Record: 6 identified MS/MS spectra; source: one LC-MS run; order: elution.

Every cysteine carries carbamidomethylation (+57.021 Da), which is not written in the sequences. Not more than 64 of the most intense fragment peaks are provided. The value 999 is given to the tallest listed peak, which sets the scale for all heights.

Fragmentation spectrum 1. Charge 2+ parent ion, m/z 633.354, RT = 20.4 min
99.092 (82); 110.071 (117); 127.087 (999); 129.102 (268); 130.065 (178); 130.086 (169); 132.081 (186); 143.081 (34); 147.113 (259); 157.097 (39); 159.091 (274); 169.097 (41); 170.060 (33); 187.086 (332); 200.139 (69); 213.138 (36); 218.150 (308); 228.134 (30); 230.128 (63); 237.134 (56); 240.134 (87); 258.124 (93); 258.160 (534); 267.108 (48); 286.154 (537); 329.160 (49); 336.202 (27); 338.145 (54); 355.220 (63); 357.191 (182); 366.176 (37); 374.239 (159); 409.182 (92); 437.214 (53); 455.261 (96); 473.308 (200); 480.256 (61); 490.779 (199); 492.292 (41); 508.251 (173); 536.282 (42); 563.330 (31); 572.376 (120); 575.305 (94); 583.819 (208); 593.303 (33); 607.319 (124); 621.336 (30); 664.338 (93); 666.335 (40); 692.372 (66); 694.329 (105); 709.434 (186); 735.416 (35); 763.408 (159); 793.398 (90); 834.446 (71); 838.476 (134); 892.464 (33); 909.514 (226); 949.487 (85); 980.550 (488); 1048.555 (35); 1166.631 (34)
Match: VWAAEHVVGVAK 0.99
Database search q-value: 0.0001
Marked peaks: 286.154 (b2), 258.160 (a2), 980.550 (y10), 218.150 (y2), 159.091 (Imm-W), 129.102 (y1-H2O), 147.113 (y1), 909.514 (y9), 583.819 (y11(2+)), 473.308 (y5), 490.779 (y10(2+)), 709.434 (y7), 357.191 (b3), 130.086 (y1-NH3), 374.239 (y4), 838.476 (y8), 572.376 (y6), 110.071 (Imm-H), 694.329 (b6), 455.261 (y9(2+)), 575.305 (y11-NH3(2+)), 258.124 (WA internal), 409.182 (AAEH internal), 793.398 (b7), 949.487 (b9), 200.139 (y2-H2O), 230.128 (WA-CO internal), 355.220 (y7(2+)), 237.134 (HV internal), 338.145 (AEH internal), 437.214 (AEHV internal), 329.160 (WAA internal), 267.108 (EH internal), 666.335 (a6), 157.097 (VG internal), 366.176 (EHV internal), 1048.555 (b10), 143.081 (AA internal), 1166.631 (y11), 892.464 (b8), 228.134 (GVA internal), 336.202 (HVV internal)

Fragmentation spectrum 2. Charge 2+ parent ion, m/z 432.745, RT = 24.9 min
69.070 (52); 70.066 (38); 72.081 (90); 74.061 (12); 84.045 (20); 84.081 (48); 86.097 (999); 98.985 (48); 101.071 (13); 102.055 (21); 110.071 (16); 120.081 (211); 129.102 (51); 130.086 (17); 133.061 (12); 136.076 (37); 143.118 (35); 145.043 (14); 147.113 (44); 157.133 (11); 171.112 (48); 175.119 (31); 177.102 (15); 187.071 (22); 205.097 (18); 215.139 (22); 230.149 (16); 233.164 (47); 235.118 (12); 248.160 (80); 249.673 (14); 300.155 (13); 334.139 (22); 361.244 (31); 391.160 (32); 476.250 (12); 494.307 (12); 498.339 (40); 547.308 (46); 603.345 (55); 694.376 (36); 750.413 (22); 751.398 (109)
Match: IGFGEITK 0.99
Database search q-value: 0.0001
Marked peaks: 86.097 (Imm-L/I), 120.081 (Imm-F), 751.398 (y7), 248.160 (y2), 129.102 (y1-H2O), 171.112 (b2), 84.081 (Imm-K-NH3), 547.308 (y5), 147.113 (y1), 694.376 (y6), 143.118 (a2), 391.160 (GFGE internal), 361.244 (y3), 215.139 (IT internal), 187.071 (GE internal), 334.139 (FGE internal), 102.055 (Imm-E), 84.045 (Imm-E-H2O), 205.097 (GF internal), 130.086 (y1-NH3), 230.149 (y2-H2O), 177.102 (GF-CO internal), 300.155 (GEI internal), 74.061 (Imm-T)

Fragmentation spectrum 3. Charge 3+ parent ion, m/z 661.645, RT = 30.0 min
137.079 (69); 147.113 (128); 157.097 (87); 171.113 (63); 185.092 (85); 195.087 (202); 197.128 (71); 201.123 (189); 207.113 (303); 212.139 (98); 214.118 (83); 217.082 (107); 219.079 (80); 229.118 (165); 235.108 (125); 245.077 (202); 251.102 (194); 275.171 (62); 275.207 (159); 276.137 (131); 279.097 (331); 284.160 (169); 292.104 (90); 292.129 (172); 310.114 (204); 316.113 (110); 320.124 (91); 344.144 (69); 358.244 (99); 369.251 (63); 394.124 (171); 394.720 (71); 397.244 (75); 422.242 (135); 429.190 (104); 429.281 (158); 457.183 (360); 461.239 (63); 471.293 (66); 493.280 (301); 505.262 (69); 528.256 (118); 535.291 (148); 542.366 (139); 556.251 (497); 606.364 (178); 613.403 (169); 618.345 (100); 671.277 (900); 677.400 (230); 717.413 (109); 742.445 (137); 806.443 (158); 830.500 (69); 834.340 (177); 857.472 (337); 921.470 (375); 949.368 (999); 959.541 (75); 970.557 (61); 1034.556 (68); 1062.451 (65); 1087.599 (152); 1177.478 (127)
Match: HGDFVDYDIDEALAM(ox)KK 0.99
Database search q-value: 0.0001
Marked peaks: 949.368 (b8), 671.277 (b6), 556.251 (b5), 921.470 (y8), 457.183 (b4), 857.472 (y8-CH4SO), 279.097 (DY internal), 493.280 (y4), 677.400 (y6), 310.114 (b3), 245.077 (DE internal), 195.087 (b2), 251.102 (DY-CO internal), 201.123 (DI-CO internal), 606.364 (y5), 834.340 (b7), 394.124 (DYD internal), 613.403 (y6-CH4SO), 229.118 (DI internal), 275.207 (y2), 806.443 (y7), 429.281 (y4-CH4SO), 542.366 (y5-CH4SO), 742.445 (y7-CH4SO), 422.242 (y3), 276.137 (M(ox)K internal), 147.113 (y1), 1177.478 (b10), 528.256 (a5), 316.113 (DEA internal), 217.082 (DE-CO internal), 429.190 (a4), 358.244 (y3-CH4SO), 320.124 (GDF internal), 292.104 (b3-H2O), 219.079 (AM(ox) internal), 394.720 (y7-H2O(2+)), 344.144 (DID internal), 1034.556 (y9), 1062.451 (b9), 461.239 (y8(2+)), 970.557 (y9-CH4SO)
Likely interfering peptide: AYGAEIVLTEGAK [z=2] - 235.108 (b2), 275.171 (y3), 292.129 (b3), 505.262 (y5), 618.345 (y6), 717.413 (y7), 830.500 (y8), 959.541 (y9), 1087.599 (y11)

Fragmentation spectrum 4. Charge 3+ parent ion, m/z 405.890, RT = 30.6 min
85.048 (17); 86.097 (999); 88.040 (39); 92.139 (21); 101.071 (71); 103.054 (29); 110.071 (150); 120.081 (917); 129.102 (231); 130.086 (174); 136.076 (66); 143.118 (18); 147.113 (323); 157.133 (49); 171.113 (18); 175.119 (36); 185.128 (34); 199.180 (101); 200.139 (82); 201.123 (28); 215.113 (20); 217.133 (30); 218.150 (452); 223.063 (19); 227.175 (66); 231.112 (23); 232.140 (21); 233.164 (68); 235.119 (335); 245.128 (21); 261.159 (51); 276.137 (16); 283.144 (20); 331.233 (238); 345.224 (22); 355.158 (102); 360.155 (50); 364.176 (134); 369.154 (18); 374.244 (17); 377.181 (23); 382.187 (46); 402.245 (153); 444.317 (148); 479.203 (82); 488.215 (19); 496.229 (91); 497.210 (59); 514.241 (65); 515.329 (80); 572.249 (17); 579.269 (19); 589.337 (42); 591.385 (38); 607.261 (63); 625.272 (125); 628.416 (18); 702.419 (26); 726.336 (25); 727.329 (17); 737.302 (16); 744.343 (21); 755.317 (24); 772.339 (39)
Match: HPFDQFIIAK 0.99
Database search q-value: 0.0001
Marked peaks: 86.097 (Imm-L/I), 120.081 (Imm-F), 218.150 (y2), 235.119 (b2), 147.113 (y1), 331.233 (y3), 129.102 (y1-H2O), 130.086 (y1-NH3), 110.071 (Imm-H), 444.317 (y4), 364.176 (b3-H2O), 625.272 (b5), 199.180 (II-CO internal), 200.139 (y2-H2O), 479.203 (b4-H2O), 101.071 (Imm-Q), 233.164 (FI-CO internal), 227.175 (II internal), 607.261 (b5-H2O), 497.210 (b4), 261.159 (FI internal), 360.155 (PFD internal), 157.133 (IA-CO internal), 382.187 (b3), 772.339 (b6), 88.040 (Imm-D), 591.385 (y5), 185.128 (IA internal), 217.133 (PF-CO internal), 201.123 (y2-NH3), 702.419 (y6-NH3), 755.317 (b6-NH3), 744.343 (a6), 245.128 (PF internal), 488.215 (PFDQ internal), 374.244 (FII internal)

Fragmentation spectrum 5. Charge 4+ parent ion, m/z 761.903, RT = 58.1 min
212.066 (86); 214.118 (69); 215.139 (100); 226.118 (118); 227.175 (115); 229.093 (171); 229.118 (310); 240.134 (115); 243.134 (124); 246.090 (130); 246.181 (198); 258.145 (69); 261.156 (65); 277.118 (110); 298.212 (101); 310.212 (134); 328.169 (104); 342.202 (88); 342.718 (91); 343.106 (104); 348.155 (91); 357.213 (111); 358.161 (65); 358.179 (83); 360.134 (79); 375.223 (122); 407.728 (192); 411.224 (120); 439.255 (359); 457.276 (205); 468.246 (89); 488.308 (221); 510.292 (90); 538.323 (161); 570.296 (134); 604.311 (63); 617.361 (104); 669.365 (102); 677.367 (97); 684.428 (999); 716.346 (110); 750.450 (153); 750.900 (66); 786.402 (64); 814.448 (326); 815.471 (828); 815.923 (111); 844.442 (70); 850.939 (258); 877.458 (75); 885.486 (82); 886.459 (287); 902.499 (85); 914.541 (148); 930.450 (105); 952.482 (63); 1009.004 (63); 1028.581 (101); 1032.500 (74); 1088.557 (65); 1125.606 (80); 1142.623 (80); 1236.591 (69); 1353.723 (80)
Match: VEEKTEKPALEVFEAAMNNVMPVLEVK 0.99
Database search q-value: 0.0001
Marked peaks: 684.428 (y6), 815.471 (y7), 439.255 (PVLE internal), 229.118 (b2), 886.459 (b16(2+)), 850.939 (b15(2+)), 488.308 (y4), 246.181 (y2), 229.093 (NN internal), 538.323 (PVLEV internal), 914.541 (y8), 310.212 (PVL internal), 246.090 (MN internal), 243.134 (LE internal), 375.223 (y3), 411.224 (PALE internal), 240.134 (EK-H2O internal), 357.213 (y3-H2O), 277.118 (FE internal), 716.346 (b6), 328.169 (VMP internal), 1028.581 (y9), 215.139 (LE-CO internal), 677.367 (b12(2+)), 342.718 (y6(2+)), 348.155 (FEA internal), 510.292 (PALEV internal), 468.246 (b4-H2O), 342.202 (LEV internal), 1142.623 (y10), 1125.606 (b10), 1353.723 (b12), 360.134 (MNN internal), 877.458 (b16-H2O(2+)), 844.442 (b7), 214.118 (NV internal), 258.145 (EK internal), 750.900 (b13(2+)), 358.161 (b3), 1009.004 (b18(2+))

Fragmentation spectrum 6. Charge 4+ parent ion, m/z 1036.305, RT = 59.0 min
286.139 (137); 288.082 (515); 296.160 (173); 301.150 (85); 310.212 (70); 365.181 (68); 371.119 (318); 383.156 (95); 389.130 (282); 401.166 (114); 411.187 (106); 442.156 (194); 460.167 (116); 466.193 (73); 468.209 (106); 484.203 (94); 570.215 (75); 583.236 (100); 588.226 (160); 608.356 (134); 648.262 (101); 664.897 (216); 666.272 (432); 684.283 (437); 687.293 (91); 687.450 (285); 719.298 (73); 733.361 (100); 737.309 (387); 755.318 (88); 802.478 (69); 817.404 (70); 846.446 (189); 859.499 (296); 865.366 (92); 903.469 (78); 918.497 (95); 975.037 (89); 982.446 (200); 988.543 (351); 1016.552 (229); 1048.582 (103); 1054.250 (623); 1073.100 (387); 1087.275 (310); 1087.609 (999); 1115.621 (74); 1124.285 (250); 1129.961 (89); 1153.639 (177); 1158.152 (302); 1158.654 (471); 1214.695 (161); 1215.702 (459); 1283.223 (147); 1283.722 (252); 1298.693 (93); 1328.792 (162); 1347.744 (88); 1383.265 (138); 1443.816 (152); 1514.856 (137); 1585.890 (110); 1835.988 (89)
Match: (pyro)-QAIDGDTAQVGPQIAEHLGLPVISYAADIKVEGDSVVVKR 0.99
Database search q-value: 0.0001
Marked peaks: 1087.609 (y10), 1054.250 (y30(3+)), 288.082 (DGD internal), 1158.654 (y22(2+) M+1), 1215.702 (y11), 684.283 (b7), 666.272 (b7-H2O), 737.309 (b8-H2O), 1073.100 (y20(2+)), 988.543 (y9), 1087.275 (y31(3+)), 1158.152 (y22(2+)), 859.499 (y8), 687.450 (y6), 389.130 (DGDT internal), 1283.722 (y24(2+) M+1), 664.897 (y12(2+)), 982.446 (b10), 1153.639 (y33(3+)), 296.160 (b3), 1328.792 (y12), 1214.695 (y23(2+)), 1443.816 (y13), 1283.223 (y24(2+)), 1383.265 (y26(2+)), 286.139 (IDG internal), 1514.856 (y14), 608.356 (y11(2+)), 401.166 (IDGD internal), 1585.890 (y15), 411.187 (b4), 468.209 (b5), 583.236 (b6), 918.497 (y17(2+)), 865.366 (b9-H2O), 1129.961 (y32(3+)), 1835.988 (y17), 975.037 (y18(2+)), 1347.744 (y25(2+)), 755.318 (b8), 301.150 (TAQ internal), 310.212 (LPV internal), 802.478 (y7)

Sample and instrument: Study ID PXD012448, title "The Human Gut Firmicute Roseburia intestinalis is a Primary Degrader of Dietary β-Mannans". The analysed material came from Roseburia intestinalis L1-82. The sample: strain: L1-82; genome: PRJNA30005; medium: YCFA with 0.5% glucose; time: mid-exponential phase. Digestion of the proteins employed trypsin. Instrument: Q Exactive (fragmentation by HCD).